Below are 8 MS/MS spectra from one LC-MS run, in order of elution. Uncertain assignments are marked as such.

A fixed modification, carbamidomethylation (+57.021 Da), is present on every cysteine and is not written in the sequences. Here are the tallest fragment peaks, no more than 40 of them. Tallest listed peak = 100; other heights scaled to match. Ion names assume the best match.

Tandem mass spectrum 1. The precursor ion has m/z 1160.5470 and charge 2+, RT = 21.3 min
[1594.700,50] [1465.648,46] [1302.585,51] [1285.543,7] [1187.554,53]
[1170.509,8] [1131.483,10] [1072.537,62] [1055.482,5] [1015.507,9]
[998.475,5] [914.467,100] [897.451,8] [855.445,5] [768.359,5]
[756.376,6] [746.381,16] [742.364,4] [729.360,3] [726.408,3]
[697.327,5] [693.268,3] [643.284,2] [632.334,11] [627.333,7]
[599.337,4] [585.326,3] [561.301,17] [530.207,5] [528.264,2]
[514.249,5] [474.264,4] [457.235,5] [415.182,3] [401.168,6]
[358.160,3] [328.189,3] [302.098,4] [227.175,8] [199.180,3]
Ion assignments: 199.18 (a2); 227.18 (b2); 302.10 (internal-DEG); 328.19 (internal-LVD); 401.17 (internal-VDEG); 415.18 (internal-EGVE); 457.24 (y4-NH3); 474.26 (y4); 528.26 (y11-NH3++); 561.30 (y5); 599.34 (a6); 627.33 (b6); 632.33 (y6); 643.28 (y13-NH3++); 726.41 (b7); 729.36 (y7-NH3); 746.38 (y7); 855.45 (b8); 897.45 (y9-NH3); 914.47 (y9); 998.48 (y10-NH3); 1015.51 (y10); 1072.54 (y11); 1187.55 (y12); 1285.54 (y13-NH3); 1302.59 (y13); 1465.65 (y14); 1594.70 (y15)
Assignment: ILVDEGVEYDDGTPANASQQAK
Confidence: 99%
Formula: C98H154N26O39; Mass error: -3.1 ppm; Matched intensity: 89%; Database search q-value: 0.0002; Measured neutral mass: 2319.079 Da

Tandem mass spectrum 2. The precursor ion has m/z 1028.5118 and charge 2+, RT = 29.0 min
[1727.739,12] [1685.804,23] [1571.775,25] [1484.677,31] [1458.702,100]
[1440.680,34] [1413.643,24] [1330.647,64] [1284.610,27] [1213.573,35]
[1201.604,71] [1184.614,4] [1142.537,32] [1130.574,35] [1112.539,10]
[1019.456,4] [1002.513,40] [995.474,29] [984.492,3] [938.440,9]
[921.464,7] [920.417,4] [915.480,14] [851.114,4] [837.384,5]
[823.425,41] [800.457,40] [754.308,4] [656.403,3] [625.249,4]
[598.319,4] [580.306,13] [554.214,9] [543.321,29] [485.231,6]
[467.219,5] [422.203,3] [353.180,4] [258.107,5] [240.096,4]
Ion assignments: 240.10 (b2-H2O); 258.11 (b2); 353.18 (b3-H2O); 467.22 (b4-H2O); 485.23 (b4); 543.32 (y5); 580.31 (b5-H2O); 598.32 (b5); 656.40 (y6); 800.46 (y8); 915.48 (y9); 984.49 (y10-H2O); 1002.51 (y10); 1130.57 (y11); 1201.60 (y12); 1330.65 (y13); 1440.68 (y14-H2O); 1458.70 (y14); 1571.78 (y15)
Assignment: EQLNIQEAQSDGSLPLSAR
Confidence: 99%
Formula: C85H142N26O33; Mass error: -6.9 ppm; Matched intensity: 61%; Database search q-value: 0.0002; Measured neutral mass: 2055.009 Da

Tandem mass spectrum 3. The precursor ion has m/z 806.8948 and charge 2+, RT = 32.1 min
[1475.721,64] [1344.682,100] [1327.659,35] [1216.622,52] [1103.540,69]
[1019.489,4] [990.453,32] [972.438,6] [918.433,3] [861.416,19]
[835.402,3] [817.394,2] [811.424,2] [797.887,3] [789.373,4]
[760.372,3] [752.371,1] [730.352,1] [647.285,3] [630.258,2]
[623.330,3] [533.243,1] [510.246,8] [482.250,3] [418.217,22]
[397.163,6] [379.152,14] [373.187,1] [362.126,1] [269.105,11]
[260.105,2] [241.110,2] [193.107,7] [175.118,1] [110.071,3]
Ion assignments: 110.07 (Imm-H); 175.12 (y1); 241.11 (a2); 260.11 (internal-MQ); 269.11 (b2); 373.19 (internal-MQI); 379.15 (b3-H2O); 397.16 (b3); 418.22 (y3); 482.25 (a4); 510.25 (b4); 533.24 (y4); 623.33 (b5); 630.26 (y5-NH3); 647.29 (y5); 752.37 (b6); 760.37 (y6); 797.89 (precursor-H2O++); 835.40 (b7-H2O); 861.42 (y7); 972.44 (y8-H2O); 990.45 (y8); 1103.54 (y9); 1216.62 (y10); 1327.66 (y11-NH3); 1344.68 (y11); 1475.72 (y12)
Assignment: HMQIIETINDGWR
Confidence: 99%
Formula: C70H109N21O21S; Mass error: -4.8 ppm; Matched intensity: 95%; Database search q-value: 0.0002; Measured neutral mass: 1611.775 Da

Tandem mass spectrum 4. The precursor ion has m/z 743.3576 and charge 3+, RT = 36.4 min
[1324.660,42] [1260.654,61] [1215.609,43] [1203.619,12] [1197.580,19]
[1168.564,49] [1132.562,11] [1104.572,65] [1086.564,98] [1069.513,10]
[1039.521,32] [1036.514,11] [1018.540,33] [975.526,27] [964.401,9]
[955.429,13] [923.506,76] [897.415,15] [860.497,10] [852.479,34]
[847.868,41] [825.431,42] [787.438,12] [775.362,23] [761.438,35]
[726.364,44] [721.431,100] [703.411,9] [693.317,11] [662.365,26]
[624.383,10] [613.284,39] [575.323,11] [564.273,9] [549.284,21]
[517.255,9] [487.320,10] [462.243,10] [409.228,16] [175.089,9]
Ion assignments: 175.09 (a2); 409.23 (y3); 549.28 (y5-CH4SO); 613.28 (y5); 662.37 (y6-CH4SO); 726.36 (y6); 761.44 (y7-CH4SO); 825.43 (y7); 860.50 (y8-CH4SO); 975.53 (y9-CH4SO); 1039.52 (y9); 1104.57 (y10-CH4SO); 1168.56 (y10); 1260.65 (y12-CH4SO); 1324.66 (y12)
Assignment: AMIDSSADLGVEDVVIGM(+15.99)PHR
Confidence: 90%
Formula: C93H154N26O33S2; Mass error: -4.6 ppm; Matched intensity: 45%; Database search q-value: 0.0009; Measured neutral mass: 2227.051 Da

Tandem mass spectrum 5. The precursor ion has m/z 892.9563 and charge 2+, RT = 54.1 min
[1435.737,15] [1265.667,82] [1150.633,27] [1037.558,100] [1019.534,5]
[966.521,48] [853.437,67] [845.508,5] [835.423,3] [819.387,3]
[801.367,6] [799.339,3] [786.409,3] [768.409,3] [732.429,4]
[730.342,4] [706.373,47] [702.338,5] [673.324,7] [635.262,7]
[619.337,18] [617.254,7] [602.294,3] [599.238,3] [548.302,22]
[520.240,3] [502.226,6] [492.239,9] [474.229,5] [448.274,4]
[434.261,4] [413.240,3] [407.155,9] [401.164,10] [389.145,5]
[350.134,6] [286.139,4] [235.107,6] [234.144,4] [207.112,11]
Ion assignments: 207.11 (a2); 234.14 (y2); 235.11 (b2); 286.14 (internal-DGI); 350.13 (b3); 389.15 (b4-H2O); 401.16 (internal-DGID); 407.16 (b4); 413.24 (internal-IDIA); 434.26 (y4); 502.23 (b5-H2O); 520.24 (b5); 548.30 (y6); 617.25 (b6-H2O); 619.34 (y7); 635.26 (b6); 706.37 (y8); 730.34 (b7-H2O); 801.37 (b8-H2O); 819.39 (b8); 835.42 (y9-H2O); 853.44 (y9); 966.52 (y10); 1037.56 (y11); 1150.63 (y12); 1265.67 (y13)
Assignment: SFDGIDIALFSAGGSISK
Confidence: 99%
Formula: C80H125N19O27; Mass error: -0.7 ppm; Matched intensity: 87%; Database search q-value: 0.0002; Measured neutral mass: 1783.898 Da

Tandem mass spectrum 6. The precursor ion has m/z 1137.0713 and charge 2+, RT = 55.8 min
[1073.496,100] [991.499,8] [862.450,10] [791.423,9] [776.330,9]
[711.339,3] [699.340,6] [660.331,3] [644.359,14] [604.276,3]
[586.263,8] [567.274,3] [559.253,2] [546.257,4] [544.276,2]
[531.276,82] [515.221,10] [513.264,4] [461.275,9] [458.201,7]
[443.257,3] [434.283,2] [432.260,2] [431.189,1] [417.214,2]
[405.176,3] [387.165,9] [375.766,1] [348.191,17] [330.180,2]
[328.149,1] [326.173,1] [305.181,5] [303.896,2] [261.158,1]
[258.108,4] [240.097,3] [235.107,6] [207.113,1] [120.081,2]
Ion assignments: 120.08 (Imm-F); 240.10 (b2-H2O); 258.11 (b2); 261.16 (internal-FI); 305.18 (y3); 328.15 (internal-PET); 348.19 (internal-ALY); 387.17 (b3-H2O); 405.18 (b3); 458.20 (b4-H2O); 513.26 (y5-H2O); 515.22 (b5-H2O); 531.28 (y5); 586.26 (b6-H2O); 604.28 (b6); 644.36 (y6); 699.34 (b7-H2O); 791.42 (y7); 991.50 (y9)
Assignment: EQFAGALYTTTVEAFIPETGK
Confidence: 90%
Formula: C104H157N23O34; Mass error: +0.8 ppm; Matched intensity: 54%; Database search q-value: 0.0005; Measured neutral mass: 2272.128 Da

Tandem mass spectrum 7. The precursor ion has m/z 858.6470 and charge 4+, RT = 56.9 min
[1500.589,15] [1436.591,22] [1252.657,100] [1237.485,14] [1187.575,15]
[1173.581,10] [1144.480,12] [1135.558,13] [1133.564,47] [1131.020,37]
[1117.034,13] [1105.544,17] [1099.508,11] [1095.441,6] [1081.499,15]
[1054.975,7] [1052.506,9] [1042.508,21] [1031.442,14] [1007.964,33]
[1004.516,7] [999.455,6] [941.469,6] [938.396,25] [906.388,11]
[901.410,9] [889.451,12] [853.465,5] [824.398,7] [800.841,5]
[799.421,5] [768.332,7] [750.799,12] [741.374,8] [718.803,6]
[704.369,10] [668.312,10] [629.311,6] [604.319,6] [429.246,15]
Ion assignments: 604.32 (y6-CH4SO); 668.31 (y6); 718.80 (y12-CH4SO++); 741.37 (y7-CH4SO); 750.80 (y12++); 799.42 (b8); 901.41 (y8-CH4SO); 906.39 (y15-CH4SO++); 938.40 (y15++); 1031.44 (y17++); 1436.59 (y12-CH4SO); 1500.59 (y12)
Assignment: AVTDEVLAGPFAAQSVFEVYEDQCHGFM(+15.99)AAR
Confidence: 60%
Also possible: none of these - 40%
Measured neutral mass: 3430.559 Da

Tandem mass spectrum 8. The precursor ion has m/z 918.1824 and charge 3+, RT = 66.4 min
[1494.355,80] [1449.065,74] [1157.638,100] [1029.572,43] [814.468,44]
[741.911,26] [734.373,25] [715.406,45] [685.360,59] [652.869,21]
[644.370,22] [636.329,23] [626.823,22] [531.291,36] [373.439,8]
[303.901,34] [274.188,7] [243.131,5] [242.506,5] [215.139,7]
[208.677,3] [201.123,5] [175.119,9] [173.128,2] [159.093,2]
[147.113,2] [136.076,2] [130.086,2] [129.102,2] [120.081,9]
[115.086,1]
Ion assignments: 173.13 (internal-SL-CO); 175.12 (y1); 201.12 (internal-SL); 215.14 (b2); 274.19 (y2); 531.29 (y5); 626.82 (b12-H2O++); 644.37 (y6); 685.36 (b13++); 715.41 (y7); 741.91 (b14++); 814.47 (y8); 1157.64 (y11)
Assignment: ITGSLHM(+15.99)TIQTAVLIETLVALGAEVR
Confidence: 90%
Formula: C121H210N32O38S; Mass error: +1.8 ppm; Matched intensity: 53%; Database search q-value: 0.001; Measured neutral mass: 2751.525 Da

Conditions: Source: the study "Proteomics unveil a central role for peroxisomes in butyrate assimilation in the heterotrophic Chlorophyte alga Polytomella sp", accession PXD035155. In terms of species, the sample is from Polytomella sp. SAG 198.80. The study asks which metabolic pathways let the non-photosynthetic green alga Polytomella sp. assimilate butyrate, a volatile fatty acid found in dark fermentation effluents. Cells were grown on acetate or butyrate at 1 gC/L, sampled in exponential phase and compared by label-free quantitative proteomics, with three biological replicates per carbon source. Sample conditions: strain: SAG 198.80; material: cells; medium: HAP medium with acetate (1 gC/L); time: exponential growth phase. Enzyme used for proteolysis: trypsin. The instrument in this experiment was Q Exactive HF.